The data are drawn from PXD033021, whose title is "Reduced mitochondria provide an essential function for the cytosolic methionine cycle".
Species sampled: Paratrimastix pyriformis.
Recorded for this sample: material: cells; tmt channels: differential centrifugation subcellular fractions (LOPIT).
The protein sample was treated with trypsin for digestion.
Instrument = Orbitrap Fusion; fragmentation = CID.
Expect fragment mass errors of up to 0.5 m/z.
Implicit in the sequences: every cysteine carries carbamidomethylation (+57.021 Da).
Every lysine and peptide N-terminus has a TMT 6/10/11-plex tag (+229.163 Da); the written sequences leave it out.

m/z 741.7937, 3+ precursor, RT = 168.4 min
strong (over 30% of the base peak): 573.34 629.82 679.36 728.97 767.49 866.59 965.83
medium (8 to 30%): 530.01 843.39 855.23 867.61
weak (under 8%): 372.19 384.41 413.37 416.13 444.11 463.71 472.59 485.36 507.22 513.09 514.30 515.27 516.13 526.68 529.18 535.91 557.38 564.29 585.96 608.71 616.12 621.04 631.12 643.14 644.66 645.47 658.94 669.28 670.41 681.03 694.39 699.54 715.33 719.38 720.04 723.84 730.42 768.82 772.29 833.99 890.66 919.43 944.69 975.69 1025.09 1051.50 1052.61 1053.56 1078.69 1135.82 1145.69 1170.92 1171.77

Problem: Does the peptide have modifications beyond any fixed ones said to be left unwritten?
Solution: No modification to report.

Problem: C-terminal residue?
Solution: That is arginine (R).

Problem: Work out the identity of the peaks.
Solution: y5 (557.38), y7 (767.49), y8 (866.59), y9 (965.83), y10 (1078.69), y11 (1135.82), b2 (372.19), b3 (485.36), b6 (730.42), b7 (843.39), b8 (944.69), b11 (1145.69), b11++ (573.34), b12++ (629.82), b13++ (679.36), b14++ (728.97), y8 isotope (867.61)

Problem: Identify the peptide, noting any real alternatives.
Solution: AALGTSLTSGGLVVPLLGLVR [0.99]

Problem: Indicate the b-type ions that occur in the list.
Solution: b2, b3, b6, b7, b8, b11, b12, b13 and b14.